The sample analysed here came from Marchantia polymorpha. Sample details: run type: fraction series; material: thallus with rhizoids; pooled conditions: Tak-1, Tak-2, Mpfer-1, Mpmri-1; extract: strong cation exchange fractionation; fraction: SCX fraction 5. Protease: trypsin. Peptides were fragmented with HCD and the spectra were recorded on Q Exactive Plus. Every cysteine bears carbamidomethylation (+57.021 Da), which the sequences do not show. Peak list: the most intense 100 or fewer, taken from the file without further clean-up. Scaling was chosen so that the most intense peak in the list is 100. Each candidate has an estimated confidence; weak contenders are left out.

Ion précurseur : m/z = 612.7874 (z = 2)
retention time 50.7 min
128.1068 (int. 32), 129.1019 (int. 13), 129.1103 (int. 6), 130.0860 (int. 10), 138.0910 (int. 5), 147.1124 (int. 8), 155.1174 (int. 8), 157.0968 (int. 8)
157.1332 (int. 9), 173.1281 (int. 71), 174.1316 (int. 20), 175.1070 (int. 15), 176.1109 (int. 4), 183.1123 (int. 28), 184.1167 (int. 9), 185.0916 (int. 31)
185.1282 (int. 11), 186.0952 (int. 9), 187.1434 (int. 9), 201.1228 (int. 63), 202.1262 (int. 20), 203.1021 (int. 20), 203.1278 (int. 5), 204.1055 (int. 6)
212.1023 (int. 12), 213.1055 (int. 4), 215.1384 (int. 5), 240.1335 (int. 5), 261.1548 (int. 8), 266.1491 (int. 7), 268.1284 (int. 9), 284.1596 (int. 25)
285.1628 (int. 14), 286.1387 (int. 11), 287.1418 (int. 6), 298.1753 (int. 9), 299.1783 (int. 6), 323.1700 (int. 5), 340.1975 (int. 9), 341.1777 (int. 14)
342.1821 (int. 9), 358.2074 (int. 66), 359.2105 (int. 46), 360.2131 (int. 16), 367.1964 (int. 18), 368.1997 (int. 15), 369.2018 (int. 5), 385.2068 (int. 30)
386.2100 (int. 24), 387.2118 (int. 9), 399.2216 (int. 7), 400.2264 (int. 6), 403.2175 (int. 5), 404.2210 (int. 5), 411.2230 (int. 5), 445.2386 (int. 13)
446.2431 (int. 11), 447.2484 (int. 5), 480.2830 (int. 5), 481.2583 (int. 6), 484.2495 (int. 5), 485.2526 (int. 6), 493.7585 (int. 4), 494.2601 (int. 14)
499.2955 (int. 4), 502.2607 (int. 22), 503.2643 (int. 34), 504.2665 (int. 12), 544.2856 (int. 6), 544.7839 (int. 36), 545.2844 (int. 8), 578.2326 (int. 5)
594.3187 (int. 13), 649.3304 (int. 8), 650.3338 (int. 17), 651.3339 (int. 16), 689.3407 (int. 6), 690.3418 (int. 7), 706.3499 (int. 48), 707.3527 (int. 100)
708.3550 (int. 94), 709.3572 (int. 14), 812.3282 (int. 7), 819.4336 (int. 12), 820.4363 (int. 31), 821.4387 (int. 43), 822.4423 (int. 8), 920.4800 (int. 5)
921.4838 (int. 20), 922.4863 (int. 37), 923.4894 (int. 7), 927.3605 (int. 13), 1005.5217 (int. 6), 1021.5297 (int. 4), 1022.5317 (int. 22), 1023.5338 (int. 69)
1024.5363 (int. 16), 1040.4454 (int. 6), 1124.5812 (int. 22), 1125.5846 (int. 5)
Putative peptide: IAIDYACGEGR
Reliability: 0.90
Mods: only the fixed ones
Matched intensity: 3%
Bond coverage: 4 of 10
Organism: Marchantia polymorpha
Neutral mass: 1223.560 Da
Peak annotations: y5+ at 578.2326, y7+ +YA at 812.3282, y8+ +D at 927.3605, y9+ +I at 1040.4454, b2+ +IA at 185.1282, a2+ at 157.1332
Another precursor seems to contribute: VTTTIGFGSPNK/2 at m/z 611.33, with y1+ at 147.1124, b2+ at 201.1228, y2+ at 261.1548, y3+ at 358.2074, b4+ at 403.2175, y4+ at 445.2386, y5+ at 502.2607, y6+ at 649.3304, y7+ at 706.3499, y8+ at 819.4336, y9+ at 920.4800, y10+ at 1021.5297